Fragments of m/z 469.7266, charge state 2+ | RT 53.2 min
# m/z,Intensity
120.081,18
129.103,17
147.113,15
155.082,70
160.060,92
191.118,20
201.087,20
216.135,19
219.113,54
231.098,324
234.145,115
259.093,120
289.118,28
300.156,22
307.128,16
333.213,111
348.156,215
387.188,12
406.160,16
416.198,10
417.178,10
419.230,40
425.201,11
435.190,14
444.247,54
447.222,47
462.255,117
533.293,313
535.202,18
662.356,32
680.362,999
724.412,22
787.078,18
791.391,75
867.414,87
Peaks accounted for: F immonium = 120.081, y_1-H2O = 129.103, y_1 = 147.113, int. FA-CO = 191.118, y_2-H2O = 216.135, int. FA = 219.113, a_2 = 231.098, y_2 = 234.145, b_2 = 259.093, int. ADI = 300.156, int. EFA = 348.156, int. ADIS = 387.188, b_3 = 406.160, y_4-H2O = 444.247, int. FADI = 447.222, y_4 = 462.255, y_5 = 533.293, y_6-H2O = 662.356, y_6 = 680.362, y_7-H2O = 791.391
Potential peptides:
  EEFADISK [99%]
Mods: none; Elemental formula: C41H63N9O16

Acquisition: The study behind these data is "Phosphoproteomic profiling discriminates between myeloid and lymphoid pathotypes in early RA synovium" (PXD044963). Source species: Homo sapiens. Recorded for this sample: material: synovial tissue biopsy; clinical group: rheumatoid arthritis, lymphoid pathotype; treatment: none (treatment-naive); extract: total proteome. Proteolytic enzyme: trypsin. Measurements were performed with Q Exactive as the instrument.